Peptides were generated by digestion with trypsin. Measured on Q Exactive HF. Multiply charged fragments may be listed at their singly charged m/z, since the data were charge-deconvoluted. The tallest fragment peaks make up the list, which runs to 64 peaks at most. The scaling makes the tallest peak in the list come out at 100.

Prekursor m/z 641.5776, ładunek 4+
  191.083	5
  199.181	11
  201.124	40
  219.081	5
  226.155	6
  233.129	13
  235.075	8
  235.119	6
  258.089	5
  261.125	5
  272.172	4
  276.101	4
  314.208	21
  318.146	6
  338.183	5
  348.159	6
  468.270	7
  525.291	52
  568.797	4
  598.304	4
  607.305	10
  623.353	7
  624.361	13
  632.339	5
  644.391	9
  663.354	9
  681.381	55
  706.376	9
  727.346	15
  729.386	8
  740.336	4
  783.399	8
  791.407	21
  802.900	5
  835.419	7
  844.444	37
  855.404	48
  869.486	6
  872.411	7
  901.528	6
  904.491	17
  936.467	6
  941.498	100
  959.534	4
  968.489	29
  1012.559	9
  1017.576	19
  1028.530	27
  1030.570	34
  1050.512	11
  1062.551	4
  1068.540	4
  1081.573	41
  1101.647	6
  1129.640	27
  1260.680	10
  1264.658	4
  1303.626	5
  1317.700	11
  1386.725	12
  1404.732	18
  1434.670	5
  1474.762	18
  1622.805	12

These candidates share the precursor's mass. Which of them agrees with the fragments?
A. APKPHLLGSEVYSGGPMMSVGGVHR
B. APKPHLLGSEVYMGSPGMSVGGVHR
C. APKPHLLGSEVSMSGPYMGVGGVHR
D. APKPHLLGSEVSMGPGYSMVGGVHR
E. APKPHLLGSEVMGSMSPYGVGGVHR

APKPHLLGSEVMGSMSPYGVGGVHR, candidate E.

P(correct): 99%
Ion assignments: int SM (219.08), int PK (226.16), int PY-CO (233.13), int PH (235.12), int PY (261.13), b8^3 (272.17), int MGS (276.10), int PYG (318.15), int SPY (348.16), y4 (468.27), y5 (525.29), y6 (624.36), b6 (644.39), y7 (681.38), b16-H2O^2 (802.90), y8 (844.44), b9 (901.53), y9 (941.50), b10-H2O (1012.56), y10 (1028.53), b10 (1030.57), a11 (1101.65), b11 (1129.64), b12 (1260.68), y13 (1303.63), b13 (1317.70), b14-H2O (1386.73), b14 (1404.73), y14 (1434.67), b16 (1622.81)